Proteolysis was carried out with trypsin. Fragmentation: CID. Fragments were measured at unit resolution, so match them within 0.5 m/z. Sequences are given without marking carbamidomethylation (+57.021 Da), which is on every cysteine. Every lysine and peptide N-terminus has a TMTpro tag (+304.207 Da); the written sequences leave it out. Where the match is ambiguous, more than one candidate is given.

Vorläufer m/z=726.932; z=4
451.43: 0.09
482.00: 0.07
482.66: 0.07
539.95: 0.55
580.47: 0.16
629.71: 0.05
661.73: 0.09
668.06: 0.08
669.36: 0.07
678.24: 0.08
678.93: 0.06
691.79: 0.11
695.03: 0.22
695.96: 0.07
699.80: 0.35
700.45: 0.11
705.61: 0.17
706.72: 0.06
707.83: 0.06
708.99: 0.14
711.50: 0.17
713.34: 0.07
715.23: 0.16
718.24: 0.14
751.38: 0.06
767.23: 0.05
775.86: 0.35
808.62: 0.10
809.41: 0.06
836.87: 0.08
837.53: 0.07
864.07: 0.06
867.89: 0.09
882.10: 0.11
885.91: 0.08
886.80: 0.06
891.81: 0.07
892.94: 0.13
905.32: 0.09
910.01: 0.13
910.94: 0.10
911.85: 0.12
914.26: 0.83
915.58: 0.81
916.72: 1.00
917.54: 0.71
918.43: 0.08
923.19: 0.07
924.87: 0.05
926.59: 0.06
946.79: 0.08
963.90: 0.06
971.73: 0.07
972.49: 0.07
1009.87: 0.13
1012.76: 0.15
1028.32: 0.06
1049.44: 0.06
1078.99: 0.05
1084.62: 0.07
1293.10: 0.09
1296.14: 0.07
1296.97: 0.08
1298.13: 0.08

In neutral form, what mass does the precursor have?
First m/z − 1.00728, then × 4: 2903.699 Da.

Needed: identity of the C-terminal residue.
Lysine [K].

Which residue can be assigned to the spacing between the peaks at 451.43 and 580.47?
It works out to 129.04, which fits glutamate (E) (residue mass 129.04).

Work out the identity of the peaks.
451.43 → y1
580.47 → y2
808.62 → y4
836.87 → y9(2+)
885.91 → y10(2+)
914.26 → y11(2+)
971.73 → y12(2+)
1028.32 → y13(2+)
1084.62 → y14(2+)
963.90 → b3
482.66 → b3(2+)
1078.99 → b4
539.95 → b4(2+)
775.86 → b9(2+)
661.73 → b10(3+)
1049.44 → b11(2+)
699.80 → b11(3+)
946.79 → b3-NH3

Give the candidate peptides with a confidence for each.
KLLDGPSTEKDLDEK
Conf.: 0.99
Runners-up: none in contention

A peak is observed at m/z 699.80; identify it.
That peak, m/z 699.80, is b11(3+): the first 11 residues (KLLDGPSTEKD), charge 3+.

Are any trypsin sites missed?
2: after K1 and K10.

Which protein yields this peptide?
Transcription elongation factor A protein 1 (TCEA1, P23193), residues 75 to 89.

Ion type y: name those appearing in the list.
y1, y2, y4, y9, y10, y11, y12, y13 and y14.